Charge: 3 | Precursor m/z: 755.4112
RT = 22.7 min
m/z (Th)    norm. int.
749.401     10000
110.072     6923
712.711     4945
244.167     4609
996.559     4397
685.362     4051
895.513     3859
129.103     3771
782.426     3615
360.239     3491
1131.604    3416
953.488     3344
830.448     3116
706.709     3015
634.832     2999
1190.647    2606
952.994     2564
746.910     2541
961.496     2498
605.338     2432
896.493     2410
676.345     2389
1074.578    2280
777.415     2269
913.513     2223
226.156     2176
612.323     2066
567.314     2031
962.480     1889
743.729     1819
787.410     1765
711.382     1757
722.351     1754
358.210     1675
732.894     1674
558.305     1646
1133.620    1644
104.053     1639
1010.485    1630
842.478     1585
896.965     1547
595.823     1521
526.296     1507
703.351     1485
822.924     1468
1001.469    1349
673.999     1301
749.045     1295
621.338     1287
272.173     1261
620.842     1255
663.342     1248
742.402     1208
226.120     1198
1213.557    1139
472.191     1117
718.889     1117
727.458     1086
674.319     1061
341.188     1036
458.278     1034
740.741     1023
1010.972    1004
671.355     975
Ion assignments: immonium M at 104.053, immonium H at 110.072, y1-H2O at 129.103, int(PQ) at 226.120, int(IFP) at 358.210, y3 at 360.239, b4 at 458.278, y10-H2O(2+) at 558.305, y10(2+) at 567.314, y11(2+) at 595.823, b5 at 605.338, y5 at 612.323, b11(2+) at 634.832, b12-H2O(2+) at 676.345, b12(2+) at 685.362, y6 at 711.382, b13-H2O(2+) at 732.894, p-H2O(3+) at 749.401, b14(2+) at 777.415, y7 at 782.426, b7 at 830.448, y8 at 895.513, b17(2+) at 952.994, b17(2+) 13C at 953.488, b8 at 961.496, y9 at 996.559, b9 at 1074.578, b10 at 1131.604, y10 at 1133.620, y11 at 1190.647
Ranking:
#1 RSTIFPQMIGHTLAVHDGRK 0.50
#2 RSTIFPQMIGHTIAVHDGRK 0.50

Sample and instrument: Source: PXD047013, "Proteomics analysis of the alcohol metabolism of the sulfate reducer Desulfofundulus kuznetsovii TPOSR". In terms of species, the sample is from Desulfofundulus sp. TPOSR. Conditions of this sample: strain: TPOSR (DSM 110707); genome: GCF_011393055.1; material: cells; treatment: lactate (20 mM) as electron donor; time: mid-exponential phase. The peptides result from digestion with trypsin. Fragment spectra were generated by HCD and measured on Orbitrap Exploris 480.